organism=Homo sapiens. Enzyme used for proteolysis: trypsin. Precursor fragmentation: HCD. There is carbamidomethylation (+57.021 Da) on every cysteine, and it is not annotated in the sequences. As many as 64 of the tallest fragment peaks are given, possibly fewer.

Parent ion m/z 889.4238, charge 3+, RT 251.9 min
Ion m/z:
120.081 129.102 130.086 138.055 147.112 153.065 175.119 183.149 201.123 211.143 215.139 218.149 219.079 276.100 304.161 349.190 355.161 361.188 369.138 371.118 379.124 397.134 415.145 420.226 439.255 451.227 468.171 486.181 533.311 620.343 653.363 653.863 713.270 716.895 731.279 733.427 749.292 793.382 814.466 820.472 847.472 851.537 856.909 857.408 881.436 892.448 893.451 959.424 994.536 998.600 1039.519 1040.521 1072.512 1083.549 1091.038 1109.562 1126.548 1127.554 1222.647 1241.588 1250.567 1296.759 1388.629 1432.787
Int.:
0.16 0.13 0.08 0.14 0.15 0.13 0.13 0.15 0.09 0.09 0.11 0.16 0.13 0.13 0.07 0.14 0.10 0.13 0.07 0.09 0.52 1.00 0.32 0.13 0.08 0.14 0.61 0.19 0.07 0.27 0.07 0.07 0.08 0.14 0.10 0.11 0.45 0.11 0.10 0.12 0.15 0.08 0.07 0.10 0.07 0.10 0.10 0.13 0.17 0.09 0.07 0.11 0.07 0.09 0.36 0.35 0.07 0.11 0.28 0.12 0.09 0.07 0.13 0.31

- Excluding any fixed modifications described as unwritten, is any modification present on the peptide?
  Yes. Modification list: cyclisation to pyroglutamate on the N-terminus.

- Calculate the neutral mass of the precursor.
  Subtract 1.00728 from the m/z and multiply the result by 3: 2665.250 Da.

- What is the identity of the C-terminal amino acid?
  Lysine, i.e. K.

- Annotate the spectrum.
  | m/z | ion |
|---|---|
| 147.112 | y1 |
| 218.149 | y2 |
| 349.190 | y3 |
| 420.226 | y4 |
| 533.311 | y5 |
| 620.343 | y6 |
| 733.427 | y7 |
| 847.472 | y8 |
| 994.536 | y9 |
| 1109.562 | y10 |
| 1222.647 | y11 |
| 1432.787 | y13 |
| 716.895 | y13^2+ |
| 1091.038 | y21^2+ |
| 1126.548 | y22^2+ |
| 415.145 | b4 |
| 486.181 | b5 |
| 129.102 | y1-18 |
| 130.086 | y1-17 |
| 201.123 | y2-17 |
| 397.134 | b4-18 |
| 468.171 | b5-18 |
| 183.149 | int. PI-28 |
| 211.143 | int. PI |
| 439.255 | int. DPIL |
| 120.081 | imm. F |

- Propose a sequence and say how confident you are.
  [Gln->pyro-Glu]-QDSTAPSSTSSSDPILDFNISLAMAK - 0.99

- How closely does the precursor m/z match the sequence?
  The expected m/z is 889.4216, making the error +2.5 ppm.

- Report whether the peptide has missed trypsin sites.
  Zero.